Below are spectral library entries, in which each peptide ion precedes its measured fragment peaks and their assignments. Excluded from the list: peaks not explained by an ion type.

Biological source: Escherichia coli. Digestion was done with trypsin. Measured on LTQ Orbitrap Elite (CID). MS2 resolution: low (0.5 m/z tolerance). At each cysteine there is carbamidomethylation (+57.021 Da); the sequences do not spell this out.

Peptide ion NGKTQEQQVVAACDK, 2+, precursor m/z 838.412
283.2   21% (b3-NH3);
383.3   20% (b4-H2O);
401.4   35% (b4);
422.2   40% (y3);
493.2   76% (y4);
494.1   11% (y4 isotope);
511.3   10% (b5-H2O);
529.3   25% (b5);
564.3   100% (y5);
663.3   34% (y6);
664.4   17% (y6 isotope);
1018.3   36% (y9);
1112.6   21% (b10);
1147.4   24% (y10);
1359.5   11% (y12-NH3);
1376.4   22% (y12)
Conf.: 99%

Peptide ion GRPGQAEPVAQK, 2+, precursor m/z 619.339
196.9   32% (b2-NH3);
213.9   40% (b2);
257.0   21% (y2-H2O);
258.0   43% (y2-NH3);
282.9   12% (a3);
311.1   12% (b3);
328.1   8% (y3-H2O);
346.0   67% (y3);
445.2   16% (y4);
525.2   8% (y5-NH3);
542.2   84% (y5);
543.2   21% (y5 isotope);
567.2   15% (b6);
610.3   10% (precursor-H2O^2);
696.2   100% (b7);
697.2   32% (b7 isotope);
892.3   50% (b9);
893.5   24% (b9 isotope);
963.3   52% (b10);
964.4   34% (b10 isotope);
1024.3   17% (y10);
1025.4   10% (y10 isotope);
1091.3   30% (b11);
1092.4   23% (b11 isotope)
Conf.: 99%